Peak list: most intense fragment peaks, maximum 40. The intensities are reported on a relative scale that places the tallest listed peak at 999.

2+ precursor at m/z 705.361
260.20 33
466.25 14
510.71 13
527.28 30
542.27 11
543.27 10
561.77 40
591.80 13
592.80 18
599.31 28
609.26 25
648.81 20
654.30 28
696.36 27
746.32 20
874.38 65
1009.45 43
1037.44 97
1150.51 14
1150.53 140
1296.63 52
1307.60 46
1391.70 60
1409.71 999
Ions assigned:
y(2): 260.20
b(8)-NH3++: 510.71
y(8)++: 527.28
internal HQYL: 542.27
y(9)++: 591.80
b(5): 609.26
y(10)++: 648.81
prec-H2O++: 696.36
b(6): 746.32
b(7): 874.38
a(8): 1009.45
b(8): 1037.44
b(9): 1150.53
y(10): 1296.63
prec: 1409.71
Match: LNEHDHQYLIK
Estimated probability: 99%
Monoisotopic mass: 1408.7099 Da
Intensity explained: 86%
Backbone bonds with an ion: 8 of 10
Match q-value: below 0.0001
Source protein: ER membrane protein complex subunit 1 (EMC1, P25574)
Order not shown by the fragments: H4-D5, I10-K11

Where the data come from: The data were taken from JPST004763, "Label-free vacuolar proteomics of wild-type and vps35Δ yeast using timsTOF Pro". In terms of species, the sample is from Saccharomyces cerevisiae. Protein digestion was performed with trypsin. Acquired on timsTOF Pro.